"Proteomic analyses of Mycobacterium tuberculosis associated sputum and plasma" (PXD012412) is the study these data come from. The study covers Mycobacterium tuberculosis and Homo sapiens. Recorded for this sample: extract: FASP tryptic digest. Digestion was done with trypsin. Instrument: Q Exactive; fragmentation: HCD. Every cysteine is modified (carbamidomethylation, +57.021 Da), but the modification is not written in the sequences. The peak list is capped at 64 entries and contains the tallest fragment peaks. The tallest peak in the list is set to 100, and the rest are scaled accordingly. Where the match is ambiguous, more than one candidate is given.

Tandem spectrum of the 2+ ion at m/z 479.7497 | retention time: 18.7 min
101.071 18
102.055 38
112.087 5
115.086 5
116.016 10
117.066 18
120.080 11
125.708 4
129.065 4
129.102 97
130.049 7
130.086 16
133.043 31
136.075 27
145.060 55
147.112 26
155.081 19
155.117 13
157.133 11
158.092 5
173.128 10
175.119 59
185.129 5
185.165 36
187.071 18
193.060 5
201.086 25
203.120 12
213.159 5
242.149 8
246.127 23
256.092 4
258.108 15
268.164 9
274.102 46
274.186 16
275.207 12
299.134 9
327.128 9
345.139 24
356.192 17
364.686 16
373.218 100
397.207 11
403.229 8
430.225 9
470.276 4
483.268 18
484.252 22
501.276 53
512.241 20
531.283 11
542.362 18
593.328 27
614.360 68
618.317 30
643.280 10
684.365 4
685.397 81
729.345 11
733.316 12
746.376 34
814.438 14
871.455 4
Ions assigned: 175.119 y1, 373.218 y3, 501.276 y4, 614.360 y5, 685.397 y6, 814.438 y7, 871.455 y8, 145.060 b2, 274.102 b3, 345.139 b4, 158.092 y1-NH3, 356.192 y3-NH3, 483.268 y4-H2O, 484.252 y4-NH3, 256.092 b3-H2O, 327.128 b4-H2O, 117.066 a2, 157.133 internal AL-CO, 185.129 internal AL, 187.071 internal GE, 201.086 internal EA, 242.149 internal LQ, 258.108 internal GEA, 101.071 imm. Q, 102.055 imm. E, 112.087 imm. R-NH3
Proposed peptide: SGEALQPTR - near certain
Chemical formula: C39H67N13O15
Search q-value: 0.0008
Measured neutral mass: 957.485 Da
Specificity: one end was not made by the enzyme
Residues the ladder does not order: P7-T8